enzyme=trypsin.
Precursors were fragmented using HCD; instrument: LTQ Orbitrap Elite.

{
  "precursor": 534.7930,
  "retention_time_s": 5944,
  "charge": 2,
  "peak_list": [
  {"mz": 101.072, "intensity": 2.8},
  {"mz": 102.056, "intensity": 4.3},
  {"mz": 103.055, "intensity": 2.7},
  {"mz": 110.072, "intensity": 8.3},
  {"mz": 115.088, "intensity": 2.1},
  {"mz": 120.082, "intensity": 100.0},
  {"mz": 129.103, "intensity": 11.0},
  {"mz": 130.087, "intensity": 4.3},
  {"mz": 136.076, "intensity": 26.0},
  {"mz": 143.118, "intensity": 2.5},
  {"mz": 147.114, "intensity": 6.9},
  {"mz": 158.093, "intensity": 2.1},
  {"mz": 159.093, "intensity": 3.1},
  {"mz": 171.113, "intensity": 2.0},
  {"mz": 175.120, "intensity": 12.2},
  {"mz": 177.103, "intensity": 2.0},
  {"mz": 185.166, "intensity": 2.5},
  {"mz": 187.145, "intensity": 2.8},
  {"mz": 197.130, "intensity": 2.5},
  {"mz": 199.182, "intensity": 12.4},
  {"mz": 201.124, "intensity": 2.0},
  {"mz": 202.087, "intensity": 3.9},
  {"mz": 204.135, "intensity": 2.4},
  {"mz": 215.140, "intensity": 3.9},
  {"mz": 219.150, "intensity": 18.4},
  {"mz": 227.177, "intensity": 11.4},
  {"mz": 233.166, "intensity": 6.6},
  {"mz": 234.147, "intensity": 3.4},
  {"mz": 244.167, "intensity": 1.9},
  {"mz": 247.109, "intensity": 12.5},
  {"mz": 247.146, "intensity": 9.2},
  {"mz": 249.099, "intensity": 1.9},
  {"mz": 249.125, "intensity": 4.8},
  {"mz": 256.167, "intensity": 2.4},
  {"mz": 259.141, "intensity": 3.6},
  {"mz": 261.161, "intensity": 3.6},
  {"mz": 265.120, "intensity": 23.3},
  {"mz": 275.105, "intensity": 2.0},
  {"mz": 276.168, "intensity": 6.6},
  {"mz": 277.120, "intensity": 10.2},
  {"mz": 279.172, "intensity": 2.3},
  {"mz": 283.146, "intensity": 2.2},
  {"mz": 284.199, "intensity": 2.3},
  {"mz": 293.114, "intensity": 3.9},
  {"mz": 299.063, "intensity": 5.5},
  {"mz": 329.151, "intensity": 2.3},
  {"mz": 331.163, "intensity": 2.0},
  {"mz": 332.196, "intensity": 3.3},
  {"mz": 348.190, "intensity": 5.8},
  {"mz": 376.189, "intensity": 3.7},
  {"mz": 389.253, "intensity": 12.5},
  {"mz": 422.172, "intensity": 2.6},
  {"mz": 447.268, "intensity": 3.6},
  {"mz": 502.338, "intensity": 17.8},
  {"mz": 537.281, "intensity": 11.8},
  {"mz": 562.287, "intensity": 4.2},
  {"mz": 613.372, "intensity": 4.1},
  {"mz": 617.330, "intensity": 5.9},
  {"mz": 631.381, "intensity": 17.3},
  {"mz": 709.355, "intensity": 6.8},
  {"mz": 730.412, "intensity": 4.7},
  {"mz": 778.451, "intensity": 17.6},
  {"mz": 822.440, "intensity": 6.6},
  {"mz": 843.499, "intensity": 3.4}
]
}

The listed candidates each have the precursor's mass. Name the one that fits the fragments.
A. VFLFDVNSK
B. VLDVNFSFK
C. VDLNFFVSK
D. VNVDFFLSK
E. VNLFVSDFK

Candidate A.

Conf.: high
Interpreted peaks: 120.082 imm. F, 219.150 a2, 129.103 y1-H2O, 247.146 b2, 147.114 y1, 709.355 y6, 822.440 y7, 348.190 y3, 130.087 y1-NH3, 562.287 y5, 376.189 LFD internal, 234.147 y2, 331.163 y3-NH3
Probably mixed in: EYFELLTR (2+), giving 175.120 y1, 276.168 y2, 293.114 b2, 389.253 y3, 502.338 y4, 631.381 y5, 778.451 y6